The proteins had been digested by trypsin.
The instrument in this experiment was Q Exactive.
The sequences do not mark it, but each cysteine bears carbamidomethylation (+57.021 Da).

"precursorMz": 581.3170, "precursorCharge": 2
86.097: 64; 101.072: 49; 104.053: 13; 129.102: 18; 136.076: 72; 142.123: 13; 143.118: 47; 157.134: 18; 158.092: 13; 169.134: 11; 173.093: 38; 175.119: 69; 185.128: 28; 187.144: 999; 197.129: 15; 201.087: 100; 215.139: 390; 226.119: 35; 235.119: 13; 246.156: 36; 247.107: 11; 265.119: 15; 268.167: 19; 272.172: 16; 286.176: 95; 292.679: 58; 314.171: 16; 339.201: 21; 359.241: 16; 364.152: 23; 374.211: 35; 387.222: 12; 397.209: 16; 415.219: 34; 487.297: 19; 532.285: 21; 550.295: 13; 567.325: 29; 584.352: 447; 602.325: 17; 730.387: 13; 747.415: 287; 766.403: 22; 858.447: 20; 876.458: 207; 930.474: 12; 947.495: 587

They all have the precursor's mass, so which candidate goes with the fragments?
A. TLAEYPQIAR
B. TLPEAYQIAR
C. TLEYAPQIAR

Best fit: A
Match counts for b and y ions: 13 for A, 6 for B and 8 for C.

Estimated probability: 0.99
Peak assignments:
- a2, 187.144
- y8, 947.495
- y5, 584.352
- b2, 215.139
- y6, 747.415
- y7, 876.458
- int AE, 201.087
- b3, 286.176
- Imm-Y, 136.076
- y1, 175.119
- Imm-L/I, 86.097
- y5++, 292.679
- Imm-Q, 101.072
- int AE-CO, 173.093
- y2, 246.156
- y6++, 374.211
- int PQ, 226.119
- b4, 415.219
- y5-NH3, 567.325
- int LA, 185.128
- int AEY, 364.152
- int PQI, 339.201
- y7-H2O, 858.447
- y4, 487.297
- b3-H2O, 268.167
- int LA-CO, 157.134
- y3, 359.241
- int LAE, 314.171
- b4-H2O, 397.209
- b2-H2O, 197.129
- y1-NH3, 158.092
- y6-NH3, 730.387
- a4, 387.222
- y8-NH3, 930.474